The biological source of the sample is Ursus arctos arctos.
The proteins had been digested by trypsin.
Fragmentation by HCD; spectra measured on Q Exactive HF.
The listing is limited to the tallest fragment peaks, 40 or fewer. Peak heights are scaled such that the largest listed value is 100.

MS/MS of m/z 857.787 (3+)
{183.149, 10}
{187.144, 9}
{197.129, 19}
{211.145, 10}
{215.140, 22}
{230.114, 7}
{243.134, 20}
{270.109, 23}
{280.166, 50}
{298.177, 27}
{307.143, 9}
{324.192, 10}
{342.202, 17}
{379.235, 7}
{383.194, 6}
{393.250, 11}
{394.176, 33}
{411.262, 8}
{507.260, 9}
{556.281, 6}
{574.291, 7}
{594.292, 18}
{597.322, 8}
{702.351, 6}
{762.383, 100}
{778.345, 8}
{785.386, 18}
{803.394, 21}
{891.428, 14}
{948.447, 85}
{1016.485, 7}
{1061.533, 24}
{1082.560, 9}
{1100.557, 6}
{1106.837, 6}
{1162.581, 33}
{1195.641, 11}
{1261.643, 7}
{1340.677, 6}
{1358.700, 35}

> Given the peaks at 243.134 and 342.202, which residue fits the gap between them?
Taking the difference yields 99.068, in agreement with valine (V), residue mass 99.068.

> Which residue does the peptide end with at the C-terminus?
Lysine, symbol K.

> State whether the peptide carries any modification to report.
Yes, report carbamidomethylation on C23.

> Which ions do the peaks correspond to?
307.143: y2 +C[+57.0215]K; 394.176: y3 +S; 507.260: y4 +I; 594.292: y5 +S; 762.383: y7 +PA; 891.428: y8 +E; 948.447: y9 +G; 1061.533: y10 +L; 1162.581: y11 +T; 1261.643: y12 +V; 1358.700: y13 +P; 243.134: b2 +EI; 342.202: b3 +V; 574.291: b5 +MT; 702.351: b6 +Q; 803.394: b7 +T; 1100.557: b10 +PLS; 324.192: b3-H2O; 556.281: b5-H2O; 785.386: b7-H2O; 1082.560: b10-H2O; 1195.641: b11-H2O; 215.140: a2; 183.149: int(PL-CO); 197.129: int(PV); 211.145: int(PL); 230.114: int(TQ); 280.166: int(PLS-H2O); 298.177: int(PLS); 411.262: int(PLSL); 597.322: int(PVTLGE)

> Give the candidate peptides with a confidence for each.
EIVMTQTPLSLPVTLGEPASISC[+57.0215]K
How sure: 0.99

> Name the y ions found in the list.
y2, y3, y4, y5, y7, y8, y9, y10, y11, y12 and y13.

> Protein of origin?
Ig-like domain-containing protein (A0A452SNY9, Ursus americanus), residues 1 to 24 (shared; other genes: 1).